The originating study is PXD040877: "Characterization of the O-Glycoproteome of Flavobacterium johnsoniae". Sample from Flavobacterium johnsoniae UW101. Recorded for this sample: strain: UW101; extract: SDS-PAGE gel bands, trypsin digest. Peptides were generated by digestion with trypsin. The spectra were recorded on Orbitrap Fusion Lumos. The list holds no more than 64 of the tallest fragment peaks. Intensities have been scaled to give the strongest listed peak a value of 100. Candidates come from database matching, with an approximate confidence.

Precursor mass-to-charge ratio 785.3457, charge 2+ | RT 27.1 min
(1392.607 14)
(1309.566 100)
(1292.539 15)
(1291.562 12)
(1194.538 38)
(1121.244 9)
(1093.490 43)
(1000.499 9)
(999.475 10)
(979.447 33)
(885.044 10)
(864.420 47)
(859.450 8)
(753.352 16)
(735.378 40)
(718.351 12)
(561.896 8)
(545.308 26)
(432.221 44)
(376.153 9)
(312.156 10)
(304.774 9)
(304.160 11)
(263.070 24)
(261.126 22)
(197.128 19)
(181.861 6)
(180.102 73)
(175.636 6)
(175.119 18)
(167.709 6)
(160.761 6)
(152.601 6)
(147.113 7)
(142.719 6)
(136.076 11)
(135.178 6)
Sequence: IM(ox)DTNDEW(kyn)IQER - 0.90
Molecular formula: C64H100N18O26S; Bonds covered: 10 of 11; Organism: Flavobacterium johnsoniae; Precursor neutral mass: 1568.677 Da; Stretches of unproven order: I1-M2
Fragment annotation: 175.119 -> y(1) | 197.128 -> b(2)-CH4SO | 261.126 -> b(2) | 263.070 -> internal-M(ox)D | 304.160 -> y(2) | 312.156 -> b(3)-CH4SO | 376.153 -> b(3) | 432.221 -> y(3) | 545.308 -> y(4) | 718.351 -> y(5)-NH3 | 735.378 -> y(5) | 864.420 -> y(6) | 979.447 -> y(7) | 1093.490 -> y(8) | 1194.538 -> y(9) | 1291.562 -> y(10)-H2O | 1292.539 -> y(10)-NH3 | 1309.566 -> y(10) | 1392.607 -> y(11)-CH4SO